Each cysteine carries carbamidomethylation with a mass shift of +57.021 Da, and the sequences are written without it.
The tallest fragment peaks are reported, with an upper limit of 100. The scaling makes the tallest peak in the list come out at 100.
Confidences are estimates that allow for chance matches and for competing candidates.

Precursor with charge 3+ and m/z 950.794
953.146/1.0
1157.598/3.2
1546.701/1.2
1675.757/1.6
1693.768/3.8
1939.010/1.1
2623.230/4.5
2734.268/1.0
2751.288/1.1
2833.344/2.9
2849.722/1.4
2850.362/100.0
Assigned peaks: 1157.598 [y10] | 1939.010 [y17] | 2623.230 [y24] | 2751.288 [y25] | 1546.701 [b15] | 1693.768 [b16] | 2734.268 [y25-NH3] | 1675.757 [b16-H2O] | 2850.362 [precursor]
Ranking:
1. VQGGCDGTHPHLSLSFPYGQLTFGFK 0.60

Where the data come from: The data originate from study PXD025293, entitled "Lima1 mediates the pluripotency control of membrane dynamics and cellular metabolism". The specimen is from Mus musculus. The study examines the role of Lima1 in mouse embryos and pluripotent stem cells, including its control by the naive pluripotency circuit and its function in membrane blebbing and mitochondrial energetics. This proteomics dataset identifies potential Lima1 interactors by proximity-dependent biotinylation followed by enrichment of biotinylated peptides. Experimental condition: treatment: proximity-dependent biotinylation of Lima1 interactors; extract: anti-biotin antibody enrichment of biotinylated peptides. The proteins were cleaved with trypsin. Mass spectrometer: timsTOF Pro. Fragment peaks have been charge-reduced to 1+ wherever their charge could be determined.